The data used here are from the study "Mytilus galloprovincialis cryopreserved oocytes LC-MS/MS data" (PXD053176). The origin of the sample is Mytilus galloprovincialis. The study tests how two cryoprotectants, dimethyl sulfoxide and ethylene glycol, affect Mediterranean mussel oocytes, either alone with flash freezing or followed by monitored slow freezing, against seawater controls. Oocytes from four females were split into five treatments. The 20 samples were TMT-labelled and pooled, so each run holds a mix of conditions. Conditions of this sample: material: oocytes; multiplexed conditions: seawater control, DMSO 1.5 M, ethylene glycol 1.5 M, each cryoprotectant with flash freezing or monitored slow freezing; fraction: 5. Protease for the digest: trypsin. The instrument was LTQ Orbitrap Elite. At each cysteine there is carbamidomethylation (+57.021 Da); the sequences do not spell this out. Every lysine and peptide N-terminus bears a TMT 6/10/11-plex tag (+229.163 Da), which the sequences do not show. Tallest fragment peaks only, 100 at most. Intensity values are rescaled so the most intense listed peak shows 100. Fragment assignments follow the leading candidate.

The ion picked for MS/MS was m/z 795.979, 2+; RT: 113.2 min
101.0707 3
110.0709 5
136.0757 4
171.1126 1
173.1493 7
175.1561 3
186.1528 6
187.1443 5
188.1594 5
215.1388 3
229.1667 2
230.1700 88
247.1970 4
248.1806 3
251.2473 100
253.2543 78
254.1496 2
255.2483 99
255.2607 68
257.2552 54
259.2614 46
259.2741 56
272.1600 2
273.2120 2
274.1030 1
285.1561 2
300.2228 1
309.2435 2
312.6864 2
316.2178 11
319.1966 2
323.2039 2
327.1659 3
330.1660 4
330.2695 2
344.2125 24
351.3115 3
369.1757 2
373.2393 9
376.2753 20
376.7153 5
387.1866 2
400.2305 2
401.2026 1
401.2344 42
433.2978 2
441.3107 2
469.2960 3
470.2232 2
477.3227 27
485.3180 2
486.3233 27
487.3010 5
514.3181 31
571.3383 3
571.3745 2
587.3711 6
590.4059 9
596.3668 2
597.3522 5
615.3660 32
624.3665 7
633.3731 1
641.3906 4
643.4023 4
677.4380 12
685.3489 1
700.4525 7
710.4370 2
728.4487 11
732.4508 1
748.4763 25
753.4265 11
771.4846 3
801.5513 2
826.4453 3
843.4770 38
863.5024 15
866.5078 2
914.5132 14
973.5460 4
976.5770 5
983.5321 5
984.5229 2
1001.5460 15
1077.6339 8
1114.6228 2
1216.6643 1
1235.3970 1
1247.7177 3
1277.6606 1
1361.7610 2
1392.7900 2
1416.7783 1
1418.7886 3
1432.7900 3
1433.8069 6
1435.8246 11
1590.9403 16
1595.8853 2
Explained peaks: intact tag at 230.1700; int(GIT-H2O) at 254.1496; int(GIT) at 272.1600; int(DAS) at 274.1030; a(1)+ at 316.2178; int(TID) at 330.1660; b(1)+ at 344.2125; a(2)+ at 373.2393; y(1)+ at 376.2753; int(IDAS) at 387.1866; int(TIDA) at 401.2026; b(2)+ at 401.2344; y(2)+ at 477.3227; a(3)+ at 486.3233; b(3)+ at 514.3181; a(4)+ at 587.3711; y(3)+ at 590.4059; b(4)-H2O+ at 597.3522; b(4)+ at 615.3660; y(4)+ at 677.4380; a(5)+ at 700.4525; b(5)-H2O+ at 710.4370; b(5)+ at 728.4487; y(5)+ at 748.4763; b(6)-NH3+ at 826.4453; b(6)+ at 843.4770; y(6)+ at 863.5024; b(7)+ at 914.5132; a(8)+ at 973.5460; y(7)+ at 976.5770; b(8)-H2O+ at 983.5321; b(8)-NH3+ at 984.5229; b(8)+ at 1001.5460; y(8)+ at 1077.6339; b(9)+ at 1114.6228; p+ at 1590.9403
Top candidate: NGITIDASITK
Match confidence: 50%
Other contenders: NGITIDASLTK (confidence 50%)
Leucine and isoleucine cannot be told apart here.
Precursor neutral mass: 1589.943 Da